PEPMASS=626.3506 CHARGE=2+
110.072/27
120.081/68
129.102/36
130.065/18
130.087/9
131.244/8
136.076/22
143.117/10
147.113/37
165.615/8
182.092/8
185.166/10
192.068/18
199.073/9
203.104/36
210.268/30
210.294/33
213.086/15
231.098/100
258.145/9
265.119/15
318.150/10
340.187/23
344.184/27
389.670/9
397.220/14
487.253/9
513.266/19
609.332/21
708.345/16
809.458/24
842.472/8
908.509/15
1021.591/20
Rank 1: TEIVSLPHDIK (0.99)
Calculated monoisotopic mass: 1250.6871 Da; Bond coverage: 5 of 10; Source protein: UPF0053 protein YhdP (yhdP, O07585); Protein positions: 224-234; Taxon: Bacillus subtilis; Neutral mass: 1250.687 Da
Explained peaks: 110.07 = imm. H | 129.10 = y1-H2O | 130.09 = y1-NH3 | 147.11 = y1 | 203.10 = a2 | 213.09 = b2-H2O | 231.10 = b2 | 344.18 = b3 | 609.33 = y5 | 809.46 = y7 | 908.51 = y8 | 1021.59 = y9

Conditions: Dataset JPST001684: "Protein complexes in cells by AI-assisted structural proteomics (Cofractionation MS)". Sampled organism(s): Bacillus subtilis subsp. subtilis str. 168. Conditions of this sample: strain: 168. The digest was prepared with trypsin. The instrument used was Q Exactive.